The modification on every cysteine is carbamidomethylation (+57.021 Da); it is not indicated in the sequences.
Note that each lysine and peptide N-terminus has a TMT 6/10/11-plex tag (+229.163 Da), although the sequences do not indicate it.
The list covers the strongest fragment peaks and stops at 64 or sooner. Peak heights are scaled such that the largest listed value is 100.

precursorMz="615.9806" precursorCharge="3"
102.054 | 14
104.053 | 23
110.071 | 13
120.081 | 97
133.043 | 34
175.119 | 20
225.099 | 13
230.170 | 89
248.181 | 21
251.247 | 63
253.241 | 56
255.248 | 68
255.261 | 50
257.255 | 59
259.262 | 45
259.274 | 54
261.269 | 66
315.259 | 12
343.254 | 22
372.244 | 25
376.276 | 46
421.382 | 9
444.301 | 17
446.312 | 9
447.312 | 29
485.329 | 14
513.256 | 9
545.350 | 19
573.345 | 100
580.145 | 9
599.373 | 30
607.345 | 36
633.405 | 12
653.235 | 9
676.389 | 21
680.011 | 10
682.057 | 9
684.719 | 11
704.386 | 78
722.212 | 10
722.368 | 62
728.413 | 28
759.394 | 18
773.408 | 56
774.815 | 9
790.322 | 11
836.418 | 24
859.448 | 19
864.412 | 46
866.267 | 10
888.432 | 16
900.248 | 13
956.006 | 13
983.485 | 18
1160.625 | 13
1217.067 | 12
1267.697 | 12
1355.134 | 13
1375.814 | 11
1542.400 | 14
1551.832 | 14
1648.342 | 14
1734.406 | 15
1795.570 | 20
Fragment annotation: y1 +K 376.276, y2 +A 447.312, y3 +C 607.345, y4 +D 722.368, b1 +L 343.254, b2 +T 444.301, b3 +E 573.345, b4 +M 704.386, b5 +C 864.412, a1 315.259, a3 545.350, a4 676.389, a5 836.418, E immonium 102.054, M immonium 104.053, F immonium 120.081, C(cam) immonium 133.043, tag ion 230.170
Peptide matches:
1. LTEMCFIDCAK: 0.99
Mods: only the fixed ones
Formula: C74[13C]8H134N16[15N]2O23S3
Theoretical neutral mass: 1844.9240 Da
Error: -2.2 ppm
Intensity explained: 42%
From protein: Mitochondrial import inner membrane translocase subunit (MGAL_10B087478, A0A8B6DNV2)
Location: 29-39
Protein's organism: Mytilus galloprovincialis
Measured neutral mass: 1844.920 Da
Order not fixed by the main ion series: F6-I7

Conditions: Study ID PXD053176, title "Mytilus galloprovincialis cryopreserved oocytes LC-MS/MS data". Sample origin: Mytilus galloprovincialis. Experimental condition: material: oocytes; multiplexed conditions: seawater control, DMSO 1.5 M, ethylene glycol 1.5 M, each cryoprotectant with flash freezing or monitored slow freezing; fraction: 5. Enzymatic digestion was performed using trypsin. Measured on LTQ Orbitrap Elite.